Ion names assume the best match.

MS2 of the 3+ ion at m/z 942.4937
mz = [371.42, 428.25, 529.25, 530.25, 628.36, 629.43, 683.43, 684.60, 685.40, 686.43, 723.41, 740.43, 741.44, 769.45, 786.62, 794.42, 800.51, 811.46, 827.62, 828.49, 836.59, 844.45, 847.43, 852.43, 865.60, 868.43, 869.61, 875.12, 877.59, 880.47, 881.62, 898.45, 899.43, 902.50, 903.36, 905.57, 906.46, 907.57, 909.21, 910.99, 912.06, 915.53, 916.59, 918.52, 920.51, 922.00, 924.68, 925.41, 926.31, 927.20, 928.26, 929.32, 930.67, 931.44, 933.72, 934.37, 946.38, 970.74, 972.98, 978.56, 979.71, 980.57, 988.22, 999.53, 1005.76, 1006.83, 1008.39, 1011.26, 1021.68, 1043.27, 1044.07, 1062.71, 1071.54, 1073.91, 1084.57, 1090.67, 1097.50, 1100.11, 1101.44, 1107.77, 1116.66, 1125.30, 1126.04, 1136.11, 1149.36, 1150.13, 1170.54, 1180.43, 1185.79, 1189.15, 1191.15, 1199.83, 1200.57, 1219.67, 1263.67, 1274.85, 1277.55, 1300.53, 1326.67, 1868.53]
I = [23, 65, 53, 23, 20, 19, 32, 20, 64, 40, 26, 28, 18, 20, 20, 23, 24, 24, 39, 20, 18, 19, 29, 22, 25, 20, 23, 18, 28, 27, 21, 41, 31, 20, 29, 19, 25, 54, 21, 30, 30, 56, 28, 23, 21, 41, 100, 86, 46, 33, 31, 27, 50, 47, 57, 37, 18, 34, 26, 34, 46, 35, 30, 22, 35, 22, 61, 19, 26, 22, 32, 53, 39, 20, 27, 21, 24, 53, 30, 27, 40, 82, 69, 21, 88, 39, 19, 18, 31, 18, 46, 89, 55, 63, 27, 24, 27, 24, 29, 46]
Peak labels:
ion	m/z
y4	428.25
y5	529.25
y6	628.36
y7	685.40
y19++	979.71
y20++	1008.39
y22++	1125.30
b6	740.43
b7	811.46
b8	868.43
b20++	1071.54
b22++	1149.36
b23++	1199.83
b26++	1326.67
b7-NH3	794.42
b21-H2O++	1090.67
y5 isotope	530.25
Interpretation: VVNTYYAGPPSVITSFTTELGVTGPVR
How sure: almost certain
Monoisotopic mass: 2824.4647 Da
Bond coverage: 9 of 26
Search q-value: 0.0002

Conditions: The sample derives from Magallana gigas. The sample: material: gill mitochondria; extract: phosphoprotein-enriched mitochondrial proteins. Digested with trypsin. Low-resolution MS/MS; allow 0.5 m/z on fragment masses.